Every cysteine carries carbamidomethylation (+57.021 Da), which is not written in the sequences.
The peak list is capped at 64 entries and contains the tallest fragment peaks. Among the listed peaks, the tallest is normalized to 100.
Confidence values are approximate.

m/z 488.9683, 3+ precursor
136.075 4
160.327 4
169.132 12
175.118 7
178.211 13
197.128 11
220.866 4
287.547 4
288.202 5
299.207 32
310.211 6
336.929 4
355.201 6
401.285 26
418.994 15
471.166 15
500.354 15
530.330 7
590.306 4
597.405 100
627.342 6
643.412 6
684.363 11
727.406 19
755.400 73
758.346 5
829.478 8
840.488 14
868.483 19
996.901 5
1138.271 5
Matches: {"LRELDGAIPVLIR": "firm"}
Molecular formula: C66H117N19O18 | Calculated mass: 1463.8824 Da | Precursor error: +0.5 ppm | Intensity explained: 76% | From protein: Lipoprotein (MSMEG_6220, A0R5K1) | Measured neutral mass: 1463.883 Da
Assigned peaks:
y_1	175.118
y_2	288.202
y_3	401.285
y_4	500.354
y_5	597.405
y_5 2+	299.207
b_5	627.342
b_6	684.363
b_7	755.400
b_8	868.483
a_7	727.406
a_8	840.488
internal PV-CO	169.132
internal PV	197.128
internal IPV	310.211

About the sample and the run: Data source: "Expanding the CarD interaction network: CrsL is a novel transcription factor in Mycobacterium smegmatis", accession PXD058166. The sample material stems from Mycolicibacterium smegmatis. Conditions of this sample: material: cells; genotype: ApeB-FLAG; treatment: anhydrotetracycline induction; dose: 10 ng/mL anhydrotetracycline; time: stationary phase (24 h); medium: Middlebrook 7H9 with 0.2% glycerol and 0.05% Tween 80; extract: anti-FLAG immunoprecipitation eluate. Peptides were generated by digestion with trypsin. MS/MS on Orbitrap Fusion Lumos, fragmentation by HCD.